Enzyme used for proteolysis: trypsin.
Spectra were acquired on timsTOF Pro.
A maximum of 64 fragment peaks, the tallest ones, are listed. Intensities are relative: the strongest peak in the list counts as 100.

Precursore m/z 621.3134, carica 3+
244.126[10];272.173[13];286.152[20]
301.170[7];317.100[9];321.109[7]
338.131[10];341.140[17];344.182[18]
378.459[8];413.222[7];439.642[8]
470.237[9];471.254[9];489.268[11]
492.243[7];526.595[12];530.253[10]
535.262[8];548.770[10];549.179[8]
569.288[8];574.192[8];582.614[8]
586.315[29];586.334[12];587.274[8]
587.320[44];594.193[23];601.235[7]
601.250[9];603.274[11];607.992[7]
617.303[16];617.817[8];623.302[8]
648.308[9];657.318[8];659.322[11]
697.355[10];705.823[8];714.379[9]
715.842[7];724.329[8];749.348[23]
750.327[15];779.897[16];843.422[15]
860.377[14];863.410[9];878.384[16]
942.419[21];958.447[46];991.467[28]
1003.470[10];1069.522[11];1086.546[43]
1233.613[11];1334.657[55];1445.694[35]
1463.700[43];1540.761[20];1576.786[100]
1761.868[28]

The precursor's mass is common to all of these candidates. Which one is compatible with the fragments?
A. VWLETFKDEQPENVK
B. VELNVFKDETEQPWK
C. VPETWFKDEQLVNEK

Best fit: A
Count the b and y ions that match: 12 for A, 1 for B and 2 for C.

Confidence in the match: firm, 99%
Marked peaks:
* 286.152 = b2+
* 344.182 = LET internal
* 471.254 = y4-H2O+
* 489.268 = y4+
* 492.243 = TFKD internal
* 535.262 = y9-NH3++
* 569.288 = y5-NH3+
* 586.315 = y5+
* 617.303 = y10++
* 659.322 = y11-NH3++
* 697.355 = y6-NH3+
* 714.379 = y6+
* 779.897 = y13-H2O++
* 843.422 = y7+
* 958.447 = y8+
* 1069.522 = y9-NH3+
* 1086.546 = y9+
* 1233.613 = y10+
* 1334.657 = y11+
* 1445.694 = y12-H2O+
* 1463.700 = y12+
* 1576.786 = y13+